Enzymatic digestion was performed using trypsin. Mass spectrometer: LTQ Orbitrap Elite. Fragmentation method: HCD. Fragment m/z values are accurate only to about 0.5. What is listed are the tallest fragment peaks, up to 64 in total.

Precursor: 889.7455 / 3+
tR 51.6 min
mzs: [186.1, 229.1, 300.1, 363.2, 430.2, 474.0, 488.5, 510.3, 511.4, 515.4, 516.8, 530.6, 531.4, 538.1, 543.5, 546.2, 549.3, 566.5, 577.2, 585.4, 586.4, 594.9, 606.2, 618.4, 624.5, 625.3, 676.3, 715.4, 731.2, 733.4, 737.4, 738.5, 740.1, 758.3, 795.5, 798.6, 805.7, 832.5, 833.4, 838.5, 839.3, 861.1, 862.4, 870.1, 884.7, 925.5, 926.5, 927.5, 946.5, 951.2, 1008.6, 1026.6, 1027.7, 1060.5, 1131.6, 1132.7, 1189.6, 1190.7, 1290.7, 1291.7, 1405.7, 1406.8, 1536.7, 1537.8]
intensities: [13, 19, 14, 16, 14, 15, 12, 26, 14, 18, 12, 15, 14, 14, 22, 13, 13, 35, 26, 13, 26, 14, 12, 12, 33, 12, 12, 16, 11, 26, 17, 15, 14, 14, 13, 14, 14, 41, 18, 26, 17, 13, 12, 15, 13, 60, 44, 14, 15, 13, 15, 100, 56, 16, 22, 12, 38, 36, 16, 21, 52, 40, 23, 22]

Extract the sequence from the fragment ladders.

A precursor at m/z 889.7455 with charge 3+ means a neutral mass of 2666.215 Da.

y series (read from the C-terminus; start 19.018, water plus a proton):
y? 363.2: +344.2 = a gap, left open
y? 510.3: +147.1 = F
y? 624.5: +114.2 = N
y? 737.4: +112.9 = L/I
y? 838.5: +101.1 = T
y? 925.5: +87.0 = S
y? 1026.6: +101.1 = T
y? 1189.6: +163.0 = Y
y? 1290.7: +101.1 = T
y? 1405.7: +115.0 = D
y? 1536.7: +131.0 = M
Gap between the last y ion and the whole peptide (MH+): 1130.5 = a gap, left open

From the N-terminus, the b series, with one proton (1.007) as its origin:
b? 515.4: +514.4 = a gap, left open
b? 586.4: +71.0 = A
b? 733.4: +147.0 = F
b? 832.5: +99.1 = V
b? 946.5: +114.0 = N
b? 1060.5: +114.0 = N
b? 1131.6: +71.1 = A

What the steps support is (514.4 Da)AFVNNAMDTYTSTLNF(344.2 Da); they leave the rest open. Any L could be I.

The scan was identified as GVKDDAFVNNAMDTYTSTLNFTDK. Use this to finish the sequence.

514.4 Da is GVKDD, whose residues add up to 514.239.
344.2 Da is TDK, whose residues add up to 344.170.
Calculated mass 2666.217 Da; observed 2666.215 Da.

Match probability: 0.99
Ions assigned: y3 at 363.2, b9++ at 474.0, y4 at 510.3, b5 at 515.4, b11++ at 566.5, b6 at 586.4, y5 at 624.5, y5 isotope at 625.3, b7-H2O at 715.4, b7 at 733.4, y6 at 737.4, b14++ at 740.1, y14-H2O++ at 795.5, b8 at 832.5, b8 isotope at 833.4, y7 at 838.5, y7 isotope at 839.3, y8 at 925.5, y8 isotope at 926.5, b9 at 946.5, y9-H2O at 1008.6, y9 at 1026.6, y9 isotope at 1027.7, b10 at 1060.5, b11 at 1131.6, b11 isotope at 1132.7, y10 at 1189.6, y10 isotope at 1190.7, y11 at 1290.7, y12 at 1405.7, y12 isotope at 1406.8, y13 at 1536.7, y13 isotope at 1537.8